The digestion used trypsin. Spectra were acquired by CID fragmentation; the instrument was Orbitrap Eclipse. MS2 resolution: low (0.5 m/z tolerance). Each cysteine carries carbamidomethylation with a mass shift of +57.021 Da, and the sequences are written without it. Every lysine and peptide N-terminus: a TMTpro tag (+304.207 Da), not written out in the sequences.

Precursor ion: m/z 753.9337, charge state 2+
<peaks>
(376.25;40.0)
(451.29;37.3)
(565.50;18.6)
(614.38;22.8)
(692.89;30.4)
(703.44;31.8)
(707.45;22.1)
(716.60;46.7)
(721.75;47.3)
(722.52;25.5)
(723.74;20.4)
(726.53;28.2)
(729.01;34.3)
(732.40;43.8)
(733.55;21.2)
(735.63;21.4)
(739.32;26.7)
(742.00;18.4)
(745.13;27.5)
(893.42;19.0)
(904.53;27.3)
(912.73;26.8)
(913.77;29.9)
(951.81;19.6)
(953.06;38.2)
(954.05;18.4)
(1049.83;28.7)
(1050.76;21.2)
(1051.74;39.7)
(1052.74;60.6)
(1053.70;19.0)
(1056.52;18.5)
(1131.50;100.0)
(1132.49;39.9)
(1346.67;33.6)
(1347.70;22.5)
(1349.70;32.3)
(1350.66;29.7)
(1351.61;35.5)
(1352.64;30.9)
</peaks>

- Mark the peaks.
  451.29 y1 +K | 614.38 y2 +Y | 1131.50 y6 | 376.25 b1 +A | 707.45 b4 +PSF | 893.42 b5 +W | 1056.52 b6 +Y | 745.13 precursor-H2O++ | 1132.49 y6 13C

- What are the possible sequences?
  APSFWYK, probability 0.90

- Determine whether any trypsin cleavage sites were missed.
  None were missed.

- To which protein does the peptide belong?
  Interleukin-6 receptor subunit beta (IL6ST, P40189), residues 329 to 335.

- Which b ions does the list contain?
  b1, b4, b5 and b6.

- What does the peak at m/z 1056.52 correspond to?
  m/z 1056.52 is assigned as b6, that is, the first 6 residues (APSFWY), charge 1+.